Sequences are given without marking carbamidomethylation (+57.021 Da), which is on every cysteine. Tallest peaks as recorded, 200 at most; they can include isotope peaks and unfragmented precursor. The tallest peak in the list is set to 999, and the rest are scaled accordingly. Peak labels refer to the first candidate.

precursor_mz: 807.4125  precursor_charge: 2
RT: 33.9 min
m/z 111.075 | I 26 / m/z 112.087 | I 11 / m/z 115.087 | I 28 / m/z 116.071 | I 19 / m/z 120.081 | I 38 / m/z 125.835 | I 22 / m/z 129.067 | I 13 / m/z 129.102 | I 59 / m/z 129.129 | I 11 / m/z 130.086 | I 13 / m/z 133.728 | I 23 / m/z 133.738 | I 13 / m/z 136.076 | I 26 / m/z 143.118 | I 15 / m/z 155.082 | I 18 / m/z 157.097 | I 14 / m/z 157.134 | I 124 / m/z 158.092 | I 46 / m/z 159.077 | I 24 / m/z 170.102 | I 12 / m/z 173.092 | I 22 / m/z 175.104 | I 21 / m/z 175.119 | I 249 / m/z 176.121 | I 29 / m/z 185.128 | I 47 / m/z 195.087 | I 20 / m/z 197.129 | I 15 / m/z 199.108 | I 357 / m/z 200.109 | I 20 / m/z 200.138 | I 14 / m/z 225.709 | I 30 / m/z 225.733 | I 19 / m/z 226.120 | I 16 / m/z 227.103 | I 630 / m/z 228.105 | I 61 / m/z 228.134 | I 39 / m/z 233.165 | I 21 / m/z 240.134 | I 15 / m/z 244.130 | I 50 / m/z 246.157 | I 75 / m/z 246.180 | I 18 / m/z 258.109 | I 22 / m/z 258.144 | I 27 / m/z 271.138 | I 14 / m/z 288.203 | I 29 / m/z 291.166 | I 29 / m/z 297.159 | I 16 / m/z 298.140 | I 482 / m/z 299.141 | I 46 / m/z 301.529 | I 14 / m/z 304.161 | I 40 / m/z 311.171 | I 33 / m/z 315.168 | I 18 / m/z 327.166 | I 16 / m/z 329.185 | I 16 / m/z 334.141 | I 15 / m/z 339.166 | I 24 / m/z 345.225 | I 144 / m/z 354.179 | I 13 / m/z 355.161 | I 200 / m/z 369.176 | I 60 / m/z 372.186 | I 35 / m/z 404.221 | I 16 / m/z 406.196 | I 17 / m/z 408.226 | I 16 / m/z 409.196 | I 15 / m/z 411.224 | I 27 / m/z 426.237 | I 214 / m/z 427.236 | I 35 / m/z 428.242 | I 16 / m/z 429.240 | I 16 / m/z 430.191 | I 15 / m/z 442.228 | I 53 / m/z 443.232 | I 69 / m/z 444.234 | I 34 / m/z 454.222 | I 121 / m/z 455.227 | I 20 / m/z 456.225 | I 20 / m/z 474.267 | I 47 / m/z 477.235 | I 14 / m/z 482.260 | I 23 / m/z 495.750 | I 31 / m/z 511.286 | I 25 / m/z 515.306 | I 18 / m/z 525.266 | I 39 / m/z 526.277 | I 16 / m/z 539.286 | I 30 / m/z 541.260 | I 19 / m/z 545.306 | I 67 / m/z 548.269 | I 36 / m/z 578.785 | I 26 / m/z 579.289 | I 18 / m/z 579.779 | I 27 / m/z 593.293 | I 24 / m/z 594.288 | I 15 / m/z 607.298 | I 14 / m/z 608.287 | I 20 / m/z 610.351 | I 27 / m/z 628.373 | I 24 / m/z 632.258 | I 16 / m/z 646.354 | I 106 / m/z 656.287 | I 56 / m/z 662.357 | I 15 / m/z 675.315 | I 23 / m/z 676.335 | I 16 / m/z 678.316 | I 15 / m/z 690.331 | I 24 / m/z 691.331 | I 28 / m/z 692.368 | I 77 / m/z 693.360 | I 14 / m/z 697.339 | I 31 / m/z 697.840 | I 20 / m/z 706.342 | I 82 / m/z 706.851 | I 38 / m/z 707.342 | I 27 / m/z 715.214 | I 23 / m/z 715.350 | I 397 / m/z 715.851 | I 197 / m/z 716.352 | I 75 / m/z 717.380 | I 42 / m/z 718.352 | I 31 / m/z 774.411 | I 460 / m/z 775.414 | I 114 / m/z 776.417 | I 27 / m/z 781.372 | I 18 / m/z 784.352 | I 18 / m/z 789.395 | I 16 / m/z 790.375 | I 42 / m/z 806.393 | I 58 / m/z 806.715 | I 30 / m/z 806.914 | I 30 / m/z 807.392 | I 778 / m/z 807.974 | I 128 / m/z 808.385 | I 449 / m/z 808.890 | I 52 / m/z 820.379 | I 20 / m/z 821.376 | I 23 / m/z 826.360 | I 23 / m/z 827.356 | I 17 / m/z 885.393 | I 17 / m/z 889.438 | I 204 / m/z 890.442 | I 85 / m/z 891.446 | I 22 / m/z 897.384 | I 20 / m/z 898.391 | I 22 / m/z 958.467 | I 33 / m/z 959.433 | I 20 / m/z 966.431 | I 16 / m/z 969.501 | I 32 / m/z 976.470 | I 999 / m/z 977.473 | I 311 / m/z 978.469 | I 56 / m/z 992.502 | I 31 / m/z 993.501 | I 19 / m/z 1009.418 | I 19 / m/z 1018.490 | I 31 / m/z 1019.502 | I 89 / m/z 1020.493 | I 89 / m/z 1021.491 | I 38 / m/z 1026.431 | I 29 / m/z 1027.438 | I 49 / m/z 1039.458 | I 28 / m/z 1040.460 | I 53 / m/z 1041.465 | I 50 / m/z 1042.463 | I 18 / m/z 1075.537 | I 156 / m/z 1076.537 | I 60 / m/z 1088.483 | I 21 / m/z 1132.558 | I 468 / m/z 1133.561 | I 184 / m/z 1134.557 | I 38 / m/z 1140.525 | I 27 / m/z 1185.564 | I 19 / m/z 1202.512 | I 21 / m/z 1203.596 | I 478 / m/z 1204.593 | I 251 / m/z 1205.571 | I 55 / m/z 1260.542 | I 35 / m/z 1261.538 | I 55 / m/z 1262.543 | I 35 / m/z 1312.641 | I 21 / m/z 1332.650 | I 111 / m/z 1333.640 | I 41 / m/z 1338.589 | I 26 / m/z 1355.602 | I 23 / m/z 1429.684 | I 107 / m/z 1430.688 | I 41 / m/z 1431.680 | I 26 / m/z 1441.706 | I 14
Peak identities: y(10) = 976.470; int. PE = 227.103; int. PEA = 298.140; y(13) = 1203.596; y(12) = 1132.558; y(8) = 774.411; y(15) 2+ = 715.350; int. PE-CO = 199.108; y(10) 13C = 977.473; y(13) 13C = 1204.593; y(1) = 175.119; y(9) = 889.438; int. PEAG = 355.161; y(15) 2+ 13C = 715.851; y(12) 13C = 1133.561; y(11) = 1075.537; y(3) = 345.225; a(2) = 157.134; y(8) 13C = 775.414; y(14) = 1332.650; y(15) = 1429.684; y(6) = 646.354; y(9) 13C = 890.442; y(15)-H2O 2+ = 706.342; y(15) 2+ 13C2 = 716.352; y(2) = 246.157; y(5) = 545.306; int. PE 13C = 228.105; y(11) 13C = 1076.537; int. GV-CO = 129.102; y(10) 13C2 = 978.469; int. GVS = 244.130; y(4) = 474.267; b(2) = 185.128; y(1)-NH3 = 158.092; int. PEA 13C = 299.141; y(15) 13C = 1430.688; int. AGV = 228.134; y(12) 13C2 = 1134.557; y(10)-H2O = 958.467; b(6) = 539.286; y(1) 13C = 176.121; b(4) = 411.224; y(8) 13C2 = 776.417; y(15) 13C2 = 1431.680; a(6) = 511.286; y(13)-H2O 2+ = 593.293; b(5) = 482.260; int. EAG = 258.109; y(9) 13C2 = 891.446; int. AT = 173.092; int. PE-CO 13C = 200.109; y(10)-NH3 = 959.433; int. PEAGVS = 541.260; int. AT-H2O = 155.082; int. AGVS = 315.168; int. GVS-H2O = 226.120; int. GV = 157.097; int. AG = 129.067; imm. R-NH3 = 112.087
Top hit: ALPEAGVSDGATAEVAR
Probability: 0.99
Modified residues: none
Error: +3.0 ppm
Matched intensity: 62%
Backbone bonds with an ion: 14 of 16
Order not fixed by the main ion series: A1-L2, G10-A11

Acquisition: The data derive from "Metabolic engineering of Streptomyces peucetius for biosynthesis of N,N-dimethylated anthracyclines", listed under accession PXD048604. The sample material stems from Streptomyces peucetius subsp. caesius. Peptides were produced with trypsin as the protease. The instrument was Q Exactive HF, and the fragmentation method was HCD.